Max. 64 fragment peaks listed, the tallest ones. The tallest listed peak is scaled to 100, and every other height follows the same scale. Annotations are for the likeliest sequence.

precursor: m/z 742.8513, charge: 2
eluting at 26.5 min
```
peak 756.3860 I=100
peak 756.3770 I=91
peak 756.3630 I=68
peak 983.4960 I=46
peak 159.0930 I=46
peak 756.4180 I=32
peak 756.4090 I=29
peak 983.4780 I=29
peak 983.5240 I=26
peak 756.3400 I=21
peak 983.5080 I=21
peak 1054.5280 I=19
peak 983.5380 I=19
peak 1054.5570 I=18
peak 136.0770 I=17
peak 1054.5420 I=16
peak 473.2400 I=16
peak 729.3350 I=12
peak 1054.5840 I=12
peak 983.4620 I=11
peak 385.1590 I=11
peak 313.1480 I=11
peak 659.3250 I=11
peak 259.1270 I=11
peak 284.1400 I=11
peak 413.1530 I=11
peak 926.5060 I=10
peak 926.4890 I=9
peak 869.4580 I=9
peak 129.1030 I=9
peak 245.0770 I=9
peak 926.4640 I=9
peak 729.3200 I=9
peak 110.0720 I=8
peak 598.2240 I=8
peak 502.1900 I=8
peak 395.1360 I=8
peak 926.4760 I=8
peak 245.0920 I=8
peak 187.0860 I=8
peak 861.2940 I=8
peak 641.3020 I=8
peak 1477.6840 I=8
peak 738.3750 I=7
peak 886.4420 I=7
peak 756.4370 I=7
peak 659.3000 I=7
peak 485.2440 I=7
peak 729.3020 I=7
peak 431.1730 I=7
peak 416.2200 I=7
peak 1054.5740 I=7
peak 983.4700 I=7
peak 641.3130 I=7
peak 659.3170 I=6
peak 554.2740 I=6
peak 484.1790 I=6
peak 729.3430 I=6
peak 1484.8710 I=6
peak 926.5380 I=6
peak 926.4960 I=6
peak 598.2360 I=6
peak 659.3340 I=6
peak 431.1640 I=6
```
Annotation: Imm-W = 159.0930 | b(2) = 245.0770 | b(3)-H2O = 413.1530 | y(4) = 416.2200 | b(3) = 431.1640 | y(5) = 473.2400 | b(4)-H2O = 484.1790 | b(4) = 502.1900 | b(6)-H2O = 598.2240 | y(6)-H2O = 641.3130 | y(6) = 659.3250 | b(7) = 729.3200 | y(7)-H2O = 738.3750 | y(7) = 756.3770 | y(8) = 869.4580 | y(9) = 926.4890 | y(10) = 983.5080 | y(11) = 1054.5420
Matches:
1) EDWAGGLPWGGRSP: 99%
Calculated monoisotopic mass: 1483.6844 Da | Precursor error: +2.4 ppm | Matched intensity: 30% | Cleavages seen: 9 of 13 | From protein: Interleukin-21 receptor (IL21R, Q9HBE5) | Neutral mass: 1483.688 Da | Residues whose order the peaks leave open: E1-D2, G11-P14

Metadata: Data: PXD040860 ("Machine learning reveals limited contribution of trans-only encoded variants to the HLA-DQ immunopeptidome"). Sample organism: Homo sapiens. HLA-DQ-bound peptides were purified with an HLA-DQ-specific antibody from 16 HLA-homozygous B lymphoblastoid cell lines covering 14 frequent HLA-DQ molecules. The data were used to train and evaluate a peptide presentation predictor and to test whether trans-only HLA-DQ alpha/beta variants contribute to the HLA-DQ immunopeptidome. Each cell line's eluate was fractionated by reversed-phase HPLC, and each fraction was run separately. Experimental condition: run type: fraction series; strain: IHW09090; material: HLA-homozygous B lymphoblastoid cells; medium: RPMI with 15% fetal bovine serum and sodium pyruvate; extract: HLA-DQ-bound peptides (SPVL3 antibody affinity eluate); fraction: RP-HPLC fraction 23. The peptides were measured without protease digestion. Instrument | TripleTOF 5600.